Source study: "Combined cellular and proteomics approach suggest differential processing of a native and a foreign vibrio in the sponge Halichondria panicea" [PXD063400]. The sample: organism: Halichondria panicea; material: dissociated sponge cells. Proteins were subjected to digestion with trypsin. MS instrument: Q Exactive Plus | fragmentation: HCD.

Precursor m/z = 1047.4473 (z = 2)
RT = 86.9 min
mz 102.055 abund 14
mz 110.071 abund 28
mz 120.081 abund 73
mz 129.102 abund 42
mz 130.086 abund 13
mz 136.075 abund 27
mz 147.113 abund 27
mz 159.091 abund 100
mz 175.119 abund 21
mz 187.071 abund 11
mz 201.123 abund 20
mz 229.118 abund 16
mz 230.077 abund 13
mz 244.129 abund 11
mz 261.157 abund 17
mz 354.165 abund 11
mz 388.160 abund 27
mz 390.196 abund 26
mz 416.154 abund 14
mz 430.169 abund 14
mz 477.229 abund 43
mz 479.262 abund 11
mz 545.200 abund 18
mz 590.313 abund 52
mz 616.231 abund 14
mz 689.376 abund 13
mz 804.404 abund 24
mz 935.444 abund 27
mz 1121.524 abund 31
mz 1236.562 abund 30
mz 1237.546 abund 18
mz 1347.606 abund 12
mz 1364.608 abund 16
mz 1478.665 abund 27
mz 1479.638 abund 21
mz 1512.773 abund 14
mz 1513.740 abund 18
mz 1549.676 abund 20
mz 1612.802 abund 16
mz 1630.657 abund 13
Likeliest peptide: EGGWDAQNDWMDVLSGGEK, 0.98
Modifications: none
Matched intensity: 61%
Backbone bonds with an ion: 13 of 18
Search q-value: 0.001
Precursor neutral mass: 2092.880 Da
Residues the ladder does not order: E1-G2, G3-W4, Q7-N8, G16-E18
What each peak is: y1 147.113, y4 390.196, y5 477.229, y6 590.313, y7 689.376, y8 804.404, y9 935.444, y10 1121.524, y11 1236.562, y13 1478.665, y14 1549.676, b2 187.071, b4 430.169, b5 545.200, b6 616.231, y1-H2O 129.102, y1-NH3 130.086, a1 102.055, int(LS) 201.123, int(ND) 230.077, int(NDW) 416.154, imm W 159.091